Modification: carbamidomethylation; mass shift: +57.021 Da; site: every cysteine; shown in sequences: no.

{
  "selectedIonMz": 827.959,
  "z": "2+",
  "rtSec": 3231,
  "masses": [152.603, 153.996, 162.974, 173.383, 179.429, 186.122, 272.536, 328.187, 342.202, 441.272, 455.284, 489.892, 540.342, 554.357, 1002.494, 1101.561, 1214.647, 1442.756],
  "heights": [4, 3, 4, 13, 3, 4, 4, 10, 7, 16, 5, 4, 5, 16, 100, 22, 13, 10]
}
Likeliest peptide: LVDLLVPLLDEMER
Conf.: good
PTMs: none
Formula: C74H127N17O23S
Explained intensity: 80%
Source protein: HTH-type transcriptional regulator McbR (mcbR1, A0A0D8FV19)
Location: 153-166
Taxon: Ferrimicrobium acidiphilum
Measured neutral mass: 1653.903 Da
Order not shown by the fragments: L1-V2, P7-R14
Fragment annotation: 328.187 (b3), 342.202 (int DLL), 441.272 (b4), 554.357 (b5), 1002.494 (y8), 1101.561 (y9), 1214.647 (y10), 1442.756 (y12)

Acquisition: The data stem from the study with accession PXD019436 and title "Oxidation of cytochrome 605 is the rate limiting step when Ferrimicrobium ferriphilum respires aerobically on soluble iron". Derived from Ferrimicrobium acidiphilum DSM 19497. Conditions of this sample: strain: DSM 19497; material: cells. Digestion protease: trypsin. MS/MS on Orbitrap Fusion, fragmentation by HCD.